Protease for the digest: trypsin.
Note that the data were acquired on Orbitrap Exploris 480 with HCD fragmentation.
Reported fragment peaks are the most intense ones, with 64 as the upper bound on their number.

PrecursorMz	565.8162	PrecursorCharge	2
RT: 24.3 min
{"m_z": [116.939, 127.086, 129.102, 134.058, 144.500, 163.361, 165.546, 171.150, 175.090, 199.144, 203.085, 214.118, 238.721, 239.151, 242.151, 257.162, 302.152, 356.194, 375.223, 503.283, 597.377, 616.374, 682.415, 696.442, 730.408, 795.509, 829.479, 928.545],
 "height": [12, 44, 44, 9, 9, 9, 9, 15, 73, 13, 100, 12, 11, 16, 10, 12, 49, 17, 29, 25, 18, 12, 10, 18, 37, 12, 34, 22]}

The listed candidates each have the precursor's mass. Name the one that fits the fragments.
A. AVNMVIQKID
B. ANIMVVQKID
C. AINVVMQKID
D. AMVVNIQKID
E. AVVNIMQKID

Candidate D: AMVVNIQKID.

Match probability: 0.99
Annotation:
b2+	203.085
a2+	175.090
b3+	302.152
y6+	730.408
y7+	829.479
y3+	375.223
y4+	503.283
y8+	928.545
internal NIQ	356.194
internal VV-CO	171.150
internal VV	199.144
internal QK	257.162
y5+	616.374
internal VN	214.118
internal IQ	242.151